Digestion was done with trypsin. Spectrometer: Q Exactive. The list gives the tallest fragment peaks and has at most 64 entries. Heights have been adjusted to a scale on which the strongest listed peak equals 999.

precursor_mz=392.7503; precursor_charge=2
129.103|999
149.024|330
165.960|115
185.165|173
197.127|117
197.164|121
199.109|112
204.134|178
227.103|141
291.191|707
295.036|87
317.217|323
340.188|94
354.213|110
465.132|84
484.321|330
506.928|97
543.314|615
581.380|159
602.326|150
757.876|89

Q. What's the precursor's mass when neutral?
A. Neutral mass = 2 × (m/z − 1.00728) = 783.486 Da.

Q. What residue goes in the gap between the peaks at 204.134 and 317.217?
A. The gap comes to 113.083. The residue that fits is leucine or isoleucine (L/I), residue mass 113.084.

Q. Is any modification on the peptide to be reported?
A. None.

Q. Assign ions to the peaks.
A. 129.103 = y1-H2O | 291.191 = b5^2 | 543.314 = y5 | 317.217 = y3 | 204.134 = y2 | 340.188 = int LPE

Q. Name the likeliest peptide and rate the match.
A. KLPELGK (confidence 85%)

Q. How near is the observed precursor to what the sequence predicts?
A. The calculated m/z is 392.7500, so the error is +0.8 ppm.

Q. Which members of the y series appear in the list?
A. y2, y3 and y5.

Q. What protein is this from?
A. Sec-independent protein translocase protein TatA (tatA, A0A0D7XMC7), residues 22 to 28.

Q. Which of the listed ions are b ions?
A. b5.